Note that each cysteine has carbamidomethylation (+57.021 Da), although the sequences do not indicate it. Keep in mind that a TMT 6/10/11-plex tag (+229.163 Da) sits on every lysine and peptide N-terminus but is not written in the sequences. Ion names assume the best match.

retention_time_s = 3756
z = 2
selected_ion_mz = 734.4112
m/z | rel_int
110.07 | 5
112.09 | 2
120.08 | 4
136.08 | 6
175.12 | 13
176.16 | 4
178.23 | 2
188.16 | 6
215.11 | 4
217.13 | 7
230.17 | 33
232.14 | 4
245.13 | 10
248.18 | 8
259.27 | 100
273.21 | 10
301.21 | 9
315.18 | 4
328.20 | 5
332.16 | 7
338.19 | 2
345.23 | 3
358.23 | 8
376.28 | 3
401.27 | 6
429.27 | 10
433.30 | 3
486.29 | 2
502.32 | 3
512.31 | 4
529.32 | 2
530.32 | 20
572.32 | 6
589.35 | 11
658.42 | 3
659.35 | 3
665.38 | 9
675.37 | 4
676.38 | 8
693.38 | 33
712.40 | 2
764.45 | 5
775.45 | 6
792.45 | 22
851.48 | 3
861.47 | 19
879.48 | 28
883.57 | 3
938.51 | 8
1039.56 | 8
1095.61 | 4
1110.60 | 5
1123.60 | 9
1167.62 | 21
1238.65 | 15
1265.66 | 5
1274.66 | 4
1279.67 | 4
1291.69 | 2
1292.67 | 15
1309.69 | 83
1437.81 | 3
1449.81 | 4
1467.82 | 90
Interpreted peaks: y1 at 175.12; y2 at 232.14; y3 at 345.23; y5 at 589.35; y6 at 676.38; y7 at 775.45; y8 at 938.51; y9 at 1039.56; y10 at 1110.60; y11 at 1167.62; b1 at 301.21; b2 at 358.23; b3 at 429.27; b4 at 530.32; b5 at 693.38; b6 at 792.45; b7 at 879.48; b9 at 1123.60; y2-NH3 at 215.11; y3-NH3 at 328.20; y5-NH3 at 572.32; y6-NH3 at 659.35; b4-H2O at 512.31; b5-H2O at 675.37; b7-H2O at 861.47; a1 at 273.21; a3 at 401.27; a4 at 502.32; a5 at 665.38; a6 at 764.45; a7 at 851.48; a9 at 1095.61; precursor at 1467.82; internal SPF at 332.16; Imm-R-NH3 at 112.09; Imm-F at 120.08; Imm-Y at 136.08; whole tag at 230.17
Plausible peptides:
#1 AGATYVSPFLGR (almost certain)
PTMs: only the fixed ones
Explained intensity: 60%
Bond coverage: 10 of 11
Taxon: Bacillus subtilis
Precursor neutral mass: 1466.808 Da
Order taken from the database: P8-F9

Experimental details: Taxon: Bacillus subtilis PY79. Recorded for this sample: strain: PY79; material: mature spores; extract: high pH reversed-phase peptide fraction; fraction: 7. Enzyme used for proteolysis: trypsin. Instrument of acquisition: Orbitrap Fusion.